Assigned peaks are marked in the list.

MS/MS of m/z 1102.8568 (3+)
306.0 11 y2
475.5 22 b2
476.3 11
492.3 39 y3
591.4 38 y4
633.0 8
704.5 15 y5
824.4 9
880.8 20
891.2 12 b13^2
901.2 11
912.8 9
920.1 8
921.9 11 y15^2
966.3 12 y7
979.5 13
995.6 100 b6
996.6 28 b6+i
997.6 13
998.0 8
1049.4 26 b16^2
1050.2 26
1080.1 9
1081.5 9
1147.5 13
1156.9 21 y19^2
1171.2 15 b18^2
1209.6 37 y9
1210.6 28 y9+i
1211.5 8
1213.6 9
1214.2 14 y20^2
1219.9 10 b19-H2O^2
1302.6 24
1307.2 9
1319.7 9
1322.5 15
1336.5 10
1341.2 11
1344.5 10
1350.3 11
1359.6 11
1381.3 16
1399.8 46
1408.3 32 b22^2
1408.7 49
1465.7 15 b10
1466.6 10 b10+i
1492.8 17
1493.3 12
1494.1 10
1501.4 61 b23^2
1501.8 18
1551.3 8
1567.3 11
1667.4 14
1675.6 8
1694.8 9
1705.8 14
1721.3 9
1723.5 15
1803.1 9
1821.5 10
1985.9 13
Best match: [TMTpro]-AVYELDPEDESNNGFINEDFIVWMR (99%)
Modified residues: a TMTpro tag on the N-terminus; Chemical formula: C142[13C]7H217N33[15N]2O48S; Calculated monoisotopic mass: 3305.5511 Da; Precursor error: -0.8 ppm; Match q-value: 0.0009; Protein's organism: Mus musculus

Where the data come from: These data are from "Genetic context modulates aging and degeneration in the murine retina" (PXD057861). This one is from Mus musculus. Experimental condition: material: retina; mixed conditions: nine mouse strains at 4, 12 and 18 months, both sexes, plus pooled carrier channel. Enzymatic digestion was performed using trypsin. Acquired on Orbitrap Eclipse with CID. MS2 resolution: low (0.5 m/z tolerance).